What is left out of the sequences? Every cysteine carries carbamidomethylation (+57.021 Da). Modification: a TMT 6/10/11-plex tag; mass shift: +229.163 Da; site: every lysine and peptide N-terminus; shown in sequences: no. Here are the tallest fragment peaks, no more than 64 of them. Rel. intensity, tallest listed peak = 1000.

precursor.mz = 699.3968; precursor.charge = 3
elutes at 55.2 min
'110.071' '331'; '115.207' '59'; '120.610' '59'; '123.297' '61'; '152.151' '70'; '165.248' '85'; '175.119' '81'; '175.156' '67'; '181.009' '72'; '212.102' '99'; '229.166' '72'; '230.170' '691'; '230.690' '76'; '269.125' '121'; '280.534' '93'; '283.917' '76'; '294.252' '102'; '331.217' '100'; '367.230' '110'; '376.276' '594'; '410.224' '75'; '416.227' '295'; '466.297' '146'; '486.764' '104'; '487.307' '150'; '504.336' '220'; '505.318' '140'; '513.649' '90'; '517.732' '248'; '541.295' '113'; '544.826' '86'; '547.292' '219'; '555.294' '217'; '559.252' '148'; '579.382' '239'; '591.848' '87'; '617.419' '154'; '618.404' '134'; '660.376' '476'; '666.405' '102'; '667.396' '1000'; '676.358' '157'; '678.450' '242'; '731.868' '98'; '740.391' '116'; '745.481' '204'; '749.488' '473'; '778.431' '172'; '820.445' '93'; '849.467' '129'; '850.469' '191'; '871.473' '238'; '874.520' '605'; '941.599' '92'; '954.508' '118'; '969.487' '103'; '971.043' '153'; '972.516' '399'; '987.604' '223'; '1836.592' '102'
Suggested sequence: STELPNTHIEQIQK (high, 98%)
PTMs: only the fixed ones | Chemical formula: C86[13C]8H156N22[15N]2O29 | Calculated monoisotopic mass: 2095.1679 Da | Mass error: +0.3 ppm | Cleavages seen: 10 of 13 | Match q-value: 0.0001 | Protein match: RING-type domain-containing protein (SCAF11, A0ABI8AL76) | Species: Felis catus | Order not fixed by the main ion series: S1-E3, P5-N6
Peak assignments:
'110.071' '331' immonium H; '115.207' '59' ?; '120.610' '59' ?; '123.297' '61' ?; '152.151' '70' ?; '165.248' '85' ?; '175.119' '81' ?; '175.156' '67' ?; '181.009' '72' ?; '212.102' '99' ?; '229.166' '72' ?; '230.170' '691' intact tag; '230.690' '76' ?; '269.125' '121' ?; '280.534' '93' ?; '283.917' '76' ?; '294.252' '102' ?; '331.217' '100' ?; '367.230' '110' ?; '376.276' '594' y1; '410.224' '75' ?; '416.227' '295' ?; '466.297' '146' ?; '486.764' '104' ?; '487.307' '150' y2-NH3; '504.336' '220' y2; '505.318' '140' ?; '513.649' '90' ?; '517.732' '248' ?; '541.295' '113' ?; '544.826' '86' ?; '547.292' '219' b3; '555.294' '217' b8²⁺; '559.252' '148' ?; '579.382' '239' ?; '591.848' '87' ?; '617.419' '154' y3; '618.404' '134' ?; '660.376' '476' b4; '666.405' '102' ?; '667.396' '1000' ?; '676.358' '157' b10²⁺; '678.450' '242' ?; '731.868' '98' b11-NH3²⁺; '740.391' '116' b11²⁺; '745.481' '204' y4; '749.488' '473' ?; '778.431' '172' ?; '820.445' '93' ?; '849.467' '129' ?; '850.469' '191' ?; '871.473' '238' b6; '874.520' '605' y5; '941.599' '92' ?; '954.508' '118' b7-H2O; '969.487' '103' ?; '971.043' '153' ?; '972.516' '399' b7; '987.604' '223' y6; '1836.592' '102' ?
Probable co-eluting peptide: HVLVAPGNAGTACLEK (3+), giving b2 466.30, y2 505.32, b3 579.38, y3 618.40, b4 678.45, b5 749.49, y4 778.43, y5 849.47

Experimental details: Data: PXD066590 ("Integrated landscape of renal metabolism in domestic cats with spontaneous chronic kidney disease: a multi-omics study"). Taxon: Felis catus. The proteins were cleaved with trypsin. Measurements were performed with Orbitrap Fusion Lumos as the instrument.